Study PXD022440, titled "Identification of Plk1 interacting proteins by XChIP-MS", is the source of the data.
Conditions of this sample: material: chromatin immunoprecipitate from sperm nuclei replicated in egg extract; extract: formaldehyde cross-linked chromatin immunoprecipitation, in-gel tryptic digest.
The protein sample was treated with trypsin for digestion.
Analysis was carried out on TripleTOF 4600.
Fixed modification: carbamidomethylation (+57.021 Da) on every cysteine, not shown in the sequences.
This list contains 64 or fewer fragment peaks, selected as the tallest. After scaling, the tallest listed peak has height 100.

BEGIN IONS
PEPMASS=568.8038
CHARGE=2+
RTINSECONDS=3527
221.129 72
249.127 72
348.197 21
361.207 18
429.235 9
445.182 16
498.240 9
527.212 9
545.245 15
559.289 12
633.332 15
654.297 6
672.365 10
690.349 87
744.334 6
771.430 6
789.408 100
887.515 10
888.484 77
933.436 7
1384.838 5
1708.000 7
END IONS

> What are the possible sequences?
TFVVGGNTDVK
Assignment confidence: 99%

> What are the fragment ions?
ion	m/z
y8	789.408
y7	690.349
y9	888.484
a2	221.129
b2	249.127
b3	348.197
y3	361.207
y6	633.332
y5-NH3	559.289

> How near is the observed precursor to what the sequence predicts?
Using the theoretical m/z of 568.8009, one obtains an error of +5.0 ppm.

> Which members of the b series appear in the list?
b2 and b3.

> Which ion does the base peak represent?
Assignment for m/z 789.408: y8, i.e. the last 8 residues (VGGNTDVK), charge 1+.

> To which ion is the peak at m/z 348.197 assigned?
At m/z 348.197 the ion is b3, which denotes the first 3 residues (TFV), charge 1+.